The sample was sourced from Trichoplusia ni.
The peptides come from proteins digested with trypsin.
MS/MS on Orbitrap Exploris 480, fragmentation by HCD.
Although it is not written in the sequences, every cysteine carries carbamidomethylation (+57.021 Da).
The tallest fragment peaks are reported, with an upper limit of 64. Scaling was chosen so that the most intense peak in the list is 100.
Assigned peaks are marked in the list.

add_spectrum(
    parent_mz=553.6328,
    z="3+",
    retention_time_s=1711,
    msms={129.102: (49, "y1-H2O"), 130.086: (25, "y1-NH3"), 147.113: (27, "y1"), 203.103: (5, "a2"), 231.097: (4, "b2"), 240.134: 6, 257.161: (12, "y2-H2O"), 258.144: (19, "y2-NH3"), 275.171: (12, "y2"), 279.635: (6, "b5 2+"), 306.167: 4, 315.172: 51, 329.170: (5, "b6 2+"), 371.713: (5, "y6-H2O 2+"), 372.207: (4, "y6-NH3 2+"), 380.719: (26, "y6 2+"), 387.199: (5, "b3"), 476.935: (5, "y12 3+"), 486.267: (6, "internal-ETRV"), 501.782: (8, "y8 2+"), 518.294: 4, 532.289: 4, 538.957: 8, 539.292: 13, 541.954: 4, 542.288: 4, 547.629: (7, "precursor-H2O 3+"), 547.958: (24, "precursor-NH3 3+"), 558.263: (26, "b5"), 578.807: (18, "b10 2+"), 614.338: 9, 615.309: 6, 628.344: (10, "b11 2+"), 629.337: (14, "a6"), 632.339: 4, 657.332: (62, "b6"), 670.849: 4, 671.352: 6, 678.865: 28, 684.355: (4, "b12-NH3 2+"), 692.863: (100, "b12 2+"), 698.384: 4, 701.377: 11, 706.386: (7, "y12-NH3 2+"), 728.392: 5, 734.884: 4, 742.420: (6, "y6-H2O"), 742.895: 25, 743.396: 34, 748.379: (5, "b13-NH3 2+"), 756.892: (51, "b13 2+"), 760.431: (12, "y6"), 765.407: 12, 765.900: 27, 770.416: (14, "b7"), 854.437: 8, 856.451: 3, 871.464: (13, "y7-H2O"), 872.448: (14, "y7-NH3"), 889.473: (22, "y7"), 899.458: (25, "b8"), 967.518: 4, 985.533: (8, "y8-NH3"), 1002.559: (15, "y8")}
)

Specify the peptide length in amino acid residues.
14 residues in total.

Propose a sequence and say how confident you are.
1. TERNGVIETRVEQK (confidence 0.99)